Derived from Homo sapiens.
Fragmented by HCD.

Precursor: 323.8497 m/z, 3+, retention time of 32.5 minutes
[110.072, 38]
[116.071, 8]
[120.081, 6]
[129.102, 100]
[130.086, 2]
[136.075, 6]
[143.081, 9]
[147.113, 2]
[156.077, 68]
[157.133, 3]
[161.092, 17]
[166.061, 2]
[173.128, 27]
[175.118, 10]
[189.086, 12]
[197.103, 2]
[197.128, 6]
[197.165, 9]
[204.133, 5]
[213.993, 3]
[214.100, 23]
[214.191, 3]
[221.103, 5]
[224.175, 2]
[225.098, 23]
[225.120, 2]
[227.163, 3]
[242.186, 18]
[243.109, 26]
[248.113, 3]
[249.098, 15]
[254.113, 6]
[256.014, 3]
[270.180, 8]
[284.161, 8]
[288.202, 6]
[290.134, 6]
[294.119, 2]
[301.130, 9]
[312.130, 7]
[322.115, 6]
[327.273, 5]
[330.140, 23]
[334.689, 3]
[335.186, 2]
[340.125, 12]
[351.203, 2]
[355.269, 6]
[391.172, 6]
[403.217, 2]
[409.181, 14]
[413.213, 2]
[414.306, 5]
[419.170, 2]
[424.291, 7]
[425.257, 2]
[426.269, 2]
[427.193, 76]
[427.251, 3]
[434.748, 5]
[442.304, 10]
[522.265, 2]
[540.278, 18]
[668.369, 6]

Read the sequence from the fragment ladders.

The uncharged mass of the precursor at m/z 323.8497 (3+) is 968.527 Da.

y series, C-terminal residue first, counted from water plus a proton (19.018):
y1 156.077: +137.059 = H
y2 243.109: +87.032 = S
y3 330.140: +87.031 = S
y4 427.193: +97.053 = P
y5 540.278: +113.085 = L/I
y6 668.369: +128.091 = K
MH+ minus the last y ion: 301.17 = a gap, left open

What the steps support is [301.17]KLPSSH; they leave the rest open. Each L may be isoleucine.

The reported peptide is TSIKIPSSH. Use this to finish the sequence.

301.17 = TSI (calculated 301.164)
The whole peptide comes to 968.529 Da, against 968.527 measured.

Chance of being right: 0.99
Ions assigned:
156.077	y1
243.109	y2
330.140	y3
427.193	y4
214.100	y4^2
540.278	y5
668.369	y6
334.689	y6^2
434.748	y8^2
189.086	b2
225.098	y2-18
312.130	y3-18
409.181	y4-18
522.265	y5-18
284.161	b3-18
161.092	a2
214.191	int. IK-28
242.186	int. IK
355.269	int. IKI
426.269	int. KIPS
442.304	int. SIKI
110.072	imm. H